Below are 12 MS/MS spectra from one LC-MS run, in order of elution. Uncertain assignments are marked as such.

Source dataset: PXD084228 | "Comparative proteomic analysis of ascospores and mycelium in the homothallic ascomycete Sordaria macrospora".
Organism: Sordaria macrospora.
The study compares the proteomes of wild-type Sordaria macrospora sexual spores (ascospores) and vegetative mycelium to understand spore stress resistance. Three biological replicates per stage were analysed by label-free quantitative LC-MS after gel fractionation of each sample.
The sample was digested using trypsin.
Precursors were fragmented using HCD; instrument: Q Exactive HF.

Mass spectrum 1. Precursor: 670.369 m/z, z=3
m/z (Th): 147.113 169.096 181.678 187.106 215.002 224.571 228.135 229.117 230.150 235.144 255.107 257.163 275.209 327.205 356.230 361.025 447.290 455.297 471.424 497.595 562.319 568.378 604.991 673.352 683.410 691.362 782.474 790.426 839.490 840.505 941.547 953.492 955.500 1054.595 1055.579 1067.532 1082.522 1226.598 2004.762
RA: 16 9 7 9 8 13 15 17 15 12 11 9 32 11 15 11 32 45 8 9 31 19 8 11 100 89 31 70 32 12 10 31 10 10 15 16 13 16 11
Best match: KGAVVIDVGTNYVEDATKK with an M+2 precursor
Confidence in the match: 0.98
Formula: C88H147N23O30
Annotated peaks: y1 147.113, y2 275.209, y4 447.290, y5 562.319, y6 691.362, y7 790.426, y8 953.492, y9 1067.532, b3 257.163, b4 356.230, b5 455.297, b6 568.378, b7 683.410, b8 782.474, b9 839.490, b11 1054.595, y6-H2O 673.352, b2-NH3 169.096, int GAV 228.135, int ID 229.117, int TK 230.150, int GAVV 327.205

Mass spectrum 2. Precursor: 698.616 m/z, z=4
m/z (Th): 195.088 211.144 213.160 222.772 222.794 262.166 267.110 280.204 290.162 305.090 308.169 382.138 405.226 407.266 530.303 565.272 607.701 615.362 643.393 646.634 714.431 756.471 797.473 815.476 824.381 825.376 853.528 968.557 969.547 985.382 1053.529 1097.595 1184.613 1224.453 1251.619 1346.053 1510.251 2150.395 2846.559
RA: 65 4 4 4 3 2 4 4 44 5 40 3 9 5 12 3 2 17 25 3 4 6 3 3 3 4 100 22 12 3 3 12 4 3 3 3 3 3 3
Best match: HGLPPIVTHNM[Oxidation]LNDHEDPILNQIR with an M+2 precursor
Confidence in the match: 0.95
Formula: C121H193N37O37S
Annotated peaks: y4 530.303, y5 643.393, y6 756.471, y7 853.528, y8 968.557, y9 1097.595, b2 195.088, b3 308.169, b4 405.226, b6 615.362, b7 714.431, b8 815.476, b22²⁺ 1251.619, y20-NH3²⁺ 1184.613, b3-H2O 290.162, b8-H2O 797.473, int LP 211.144, int IV 213.160, int HE 267.110, int DHE 382.138, int PPIV 407.266

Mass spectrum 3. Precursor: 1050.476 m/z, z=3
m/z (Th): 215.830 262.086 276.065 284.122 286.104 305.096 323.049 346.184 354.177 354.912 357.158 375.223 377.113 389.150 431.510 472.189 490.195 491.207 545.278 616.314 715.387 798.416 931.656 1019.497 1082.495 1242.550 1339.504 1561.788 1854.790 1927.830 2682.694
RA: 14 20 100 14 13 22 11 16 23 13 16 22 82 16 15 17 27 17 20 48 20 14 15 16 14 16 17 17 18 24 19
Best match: ITC[Carbamidomethyl]DLTPQQVHTFYEAC[Carbamidomethyl]GYM[Oxidation]VAAQGNR with an M+3 precursor
Confidence in the match: 0.55
Lower-ranked matches: ITC[Carbamidomethyl]DLTPQQ[Deamidated]VHTFYEAC[Carbamidomethyl]GYM[Oxidation]VAAQGNR with an M+2 precursor 0.15; ITC[Carbamidomethyl]DLTPQ[Deamidated]QVHTFYEAC[Carbamidomethyl]GYM[Oxidation]VAAQGNR with an M+2 precursor 0.15
The extra dalton could be deamidation or an isotope peak.
Annotated peaks for the leading candidate: y3 346.184, y5 545.278, y6 616.314, y7 715.387, y10 1082.495, y11 1242.550, b4 490.195, y8-CH4SO 798.416, b3-H2O 357.158, b4-H2O 472.189, int PQQ 354.177, int TC[Carbamidomethyl]D 377.113, int C[Carbamidomethyl]DL 389.150

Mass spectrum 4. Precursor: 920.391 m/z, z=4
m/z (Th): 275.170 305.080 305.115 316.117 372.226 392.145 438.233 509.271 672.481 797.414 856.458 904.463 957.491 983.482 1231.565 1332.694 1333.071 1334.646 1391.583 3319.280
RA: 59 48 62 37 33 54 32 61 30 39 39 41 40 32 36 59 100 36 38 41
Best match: KAATPGAAEADEAEADDEEGEDLC[Carbamidomethyl]NC[Carbamidomethyl]TFSLAYGAK with an M+2 precursor
Confidence in the match: 0.85
Formula: C151H230N40O63S2
Annotated peaks: y3 275.170, y4 438.233, y5 509.271, y8 856.458, y9 957.491, y11 1231.565, y12 1391.583, b4 372.226, b9 797.414, b11 983.482

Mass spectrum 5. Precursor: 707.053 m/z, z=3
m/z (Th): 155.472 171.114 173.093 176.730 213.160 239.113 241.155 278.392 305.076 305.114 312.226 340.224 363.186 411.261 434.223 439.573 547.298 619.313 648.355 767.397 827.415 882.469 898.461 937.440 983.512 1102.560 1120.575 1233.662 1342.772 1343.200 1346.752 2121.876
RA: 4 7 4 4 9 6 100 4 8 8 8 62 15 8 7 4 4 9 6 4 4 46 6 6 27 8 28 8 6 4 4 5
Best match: [Formyl]-VIVATSSSLLHTPHTLASEK
Confidence in the match: 0.90
Formula: C93H155N25O31
Annotated peaks: y3 363.186, y4 434.223, y6 648.355, y8 882.469, y9 983.512, y10 1120.575, y11 1233.662, y12 1346.752, b2 241.155, b3 340.224, b4 411.261, y3-H2O²⁺ 173.093, y7-H2O 767.397, y10-H2O 1102.560, a2 213.160, a3 312.226, int VA 171.114, int HT 239.113

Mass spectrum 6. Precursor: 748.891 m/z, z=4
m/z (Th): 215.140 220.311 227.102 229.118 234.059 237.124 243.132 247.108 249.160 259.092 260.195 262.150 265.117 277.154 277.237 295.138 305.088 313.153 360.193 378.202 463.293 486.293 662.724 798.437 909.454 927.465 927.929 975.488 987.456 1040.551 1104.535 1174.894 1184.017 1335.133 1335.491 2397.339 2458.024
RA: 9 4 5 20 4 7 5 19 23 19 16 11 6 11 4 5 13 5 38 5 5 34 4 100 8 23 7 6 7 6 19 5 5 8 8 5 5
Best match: YTLIGPLNHQSAAVEVEELEPTNPELK with an M+1 precursor
Confidence in the match: 0.80
Lower-ranked matches: YTLIGPLN[Deamidated]HQSAAVEVEELEPTNPELK 0.05
The extra dalton could be deamidation or an isotope peak.
Annotated peaks for the leading candidate: y2 260.195, y4 486.293, y7 798.437, y8 927.465, y9 1040.551, b2 265.117, b3 378.202, y8-H2O 909.454, b2-H2O 247.108, b3-H2O 360.193, a2 237.124, int TL 215.140, int EP 227.102, int VE 229.118, int EL 243.132, int EE 259.092

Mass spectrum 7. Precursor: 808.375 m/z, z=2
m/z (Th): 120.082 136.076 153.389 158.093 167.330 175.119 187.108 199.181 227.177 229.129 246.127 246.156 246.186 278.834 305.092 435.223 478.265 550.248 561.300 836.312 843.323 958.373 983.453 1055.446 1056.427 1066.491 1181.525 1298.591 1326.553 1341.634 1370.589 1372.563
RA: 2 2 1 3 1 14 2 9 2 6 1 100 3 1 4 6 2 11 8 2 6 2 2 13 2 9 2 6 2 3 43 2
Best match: ILADDFGWDVTDAR, carrying a sodium ion in place of a proton (+21.982 Da) at an undetermined site
Confidence in the match: 0.40
Annotated peaks: y1 175.119, y2 246.156, y5 561.300, y9 1066.491, y10 1181.525, b2 227.177, b4 435.223, b5 550.248, b9 1055.446, b12 1370.589, y1-NH3 158.093, y2-NH3 229.129, a2 199.181, imm F 120.082

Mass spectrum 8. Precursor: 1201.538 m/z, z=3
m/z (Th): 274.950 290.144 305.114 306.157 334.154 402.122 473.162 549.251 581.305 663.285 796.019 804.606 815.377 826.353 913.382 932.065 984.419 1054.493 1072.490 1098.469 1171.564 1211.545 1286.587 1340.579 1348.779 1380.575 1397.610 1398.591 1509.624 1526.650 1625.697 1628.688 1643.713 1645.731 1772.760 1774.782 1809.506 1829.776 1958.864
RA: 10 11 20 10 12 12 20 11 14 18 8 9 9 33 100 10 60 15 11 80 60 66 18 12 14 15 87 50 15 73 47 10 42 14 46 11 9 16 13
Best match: DFQTVHSGSLVN[Deamidated]GDNAWFVEGELNASYNC[Carbamidomethyl]VDR with an M+1 precursor
Confidence in the match: 0.85
Formula: C155H225N43O55S
Annotated peaks: y2 290.144, y4 549.251, y5 663.285, y6 826.353, y7 913.382, y8 984.419, y9 1098.469, y10 1211.545, y11 1340.579, y12 1397.610, y13 1526.650, y14 1625.697, y15 1772.760, y16 1958.864, b7 815.377, b10 1072.490, b11 1171.564, b12 1286.587, b16 1643.713, b17 1829.776, y12-NH3 1380.575, y13-NH3 1509.624, b10-H2O 1054.493, int WF-CO 306.157, int WF 334.154, int N[Deamidated]GDN 402.122

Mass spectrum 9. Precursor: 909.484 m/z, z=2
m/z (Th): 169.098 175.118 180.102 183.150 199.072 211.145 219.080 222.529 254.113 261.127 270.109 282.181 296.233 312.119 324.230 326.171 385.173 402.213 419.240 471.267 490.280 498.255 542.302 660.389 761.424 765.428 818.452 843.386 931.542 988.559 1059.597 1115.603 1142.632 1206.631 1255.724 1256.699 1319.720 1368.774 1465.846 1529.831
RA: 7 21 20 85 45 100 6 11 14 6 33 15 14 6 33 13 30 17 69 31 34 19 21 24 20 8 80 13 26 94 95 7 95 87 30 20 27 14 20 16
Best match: DTAPLIM[Oxidation]AGLGTGLAPFR with an M+1 precursor
Confidence in the match: 0.99
Formula: C81H133N21O24S
Annotated peaks: y1 175.118, y3 419.240, y4 490.280, y6 660.389, y7 761.424, y8 818.452, y9 931.542, y10 988.559, y11 1059.597, y12 1206.631, y13 1319.720, y15 1529.831, y15²⁺ 765.428, b4 385.173, b5 498.255, y3-NH3 402.213, y12-CH4SO 1142.632, y13-CH4SO 1255.724, y15-CH4SO 1465.846, b2-H2O 199.072, b3-H2O 270.109, int AP 169.098, int PL-CO 183.150, int PL 211.145, int M[Oxidation]A 219.080, int IM[Oxidation] 261.127, int APL 282.181, int PLI 324.230, int PLIM[Oxidation] 471.267, int PLIM[Oxidation]A 542.302

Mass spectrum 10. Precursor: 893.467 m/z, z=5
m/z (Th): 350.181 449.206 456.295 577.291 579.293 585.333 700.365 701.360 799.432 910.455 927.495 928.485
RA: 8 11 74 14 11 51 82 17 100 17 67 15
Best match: VDVHQSVQC[Carbamidomethyl]QQLALALRDEVVDLEKN[Deamidated]GIYVIQVDEPALR with an M+2 precursor
Confidence in the match: 0.45
Lower-ranked matches: VDVHQSVQC[Carbamidomethyl]QQLALALRDEVVDLEKNGIYVIQVDEPALR with an M+3 precursor 0.05
The extra dalton could be deamidation or an isotope peak.
Annotated peaks for the leading candidate: y4 456.295, y5 585.333, y6 700.365, y7 799.432, y8 927.495, b5 579.293, y8-NH3 910.455, int N[Deamidated]GIY 449.206

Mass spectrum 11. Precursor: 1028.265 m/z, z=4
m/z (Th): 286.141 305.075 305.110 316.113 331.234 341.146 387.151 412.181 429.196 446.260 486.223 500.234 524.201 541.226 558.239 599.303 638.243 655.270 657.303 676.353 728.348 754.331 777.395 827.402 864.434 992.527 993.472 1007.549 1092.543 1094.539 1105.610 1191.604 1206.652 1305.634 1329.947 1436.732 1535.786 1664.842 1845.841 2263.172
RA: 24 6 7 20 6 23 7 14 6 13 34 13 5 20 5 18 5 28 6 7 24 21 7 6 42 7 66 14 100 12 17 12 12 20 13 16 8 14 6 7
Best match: AVDAEIEVTETPNQFLHLAAIPENAENVVESTTEDALK with an M+2 precursor
Confidence in the match: 0.80
Lower-ranked matches: AVDAEIEVTETPNQFLHLAAIPEN[Deamidated]AENVVESTTEDALK with an M+1 precursor 0.05
The extra dalton could be deamidation or an isotope peak.
Annotated peaks for the leading candidate: y3 331.234, y4 446.260, y6 676.353, y7 777.395, y8 864.434, y9 993.472, y10 1092.543, y11 1191.604, y12 1305.634, y17 1845.841, y30³⁺ 1094.539, b3 286.141, b5 486.223, b6 599.303, b7 728.348, b8 827.402, b21 2263.172, int DAE 316.113, int PEN 341.146, int PENA 412.181, int DAEI 429.196, int PENAE 541.226, int PENAEN 655.270

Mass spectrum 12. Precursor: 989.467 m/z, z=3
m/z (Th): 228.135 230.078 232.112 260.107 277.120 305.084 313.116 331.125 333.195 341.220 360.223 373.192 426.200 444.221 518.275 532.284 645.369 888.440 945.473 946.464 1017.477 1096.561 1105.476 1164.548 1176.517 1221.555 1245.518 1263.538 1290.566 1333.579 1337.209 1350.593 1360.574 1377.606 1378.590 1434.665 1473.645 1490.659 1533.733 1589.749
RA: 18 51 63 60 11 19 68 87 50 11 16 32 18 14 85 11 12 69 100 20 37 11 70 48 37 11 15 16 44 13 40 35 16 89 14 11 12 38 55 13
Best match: DNTLQTFEEAGGIVLSNAC[Carbamidomethyl]GPC[Carbamidomethyl]IGQWK with an M+1 precursor
Confidence in the match: 0.98
Formula: C127H197N35O43S2
Annotated peaks: y2 333.195, y4 518.275, y7 888.440, y8 945.473, y9 1105.476, y10 1176.517, y11 1290.566, y12 1377.606, y13 1490.659, y14 1589.749, b2 230.078, b3 331.125, b12 1263.538, y3-NH3 444.221, y12-NH3 1360.574, y13-NH3 1473.645, b3-H2O 313.116, b4-H2O 426.200, b12-H2O 1245.518, int GGI 228.135, int FE 277.120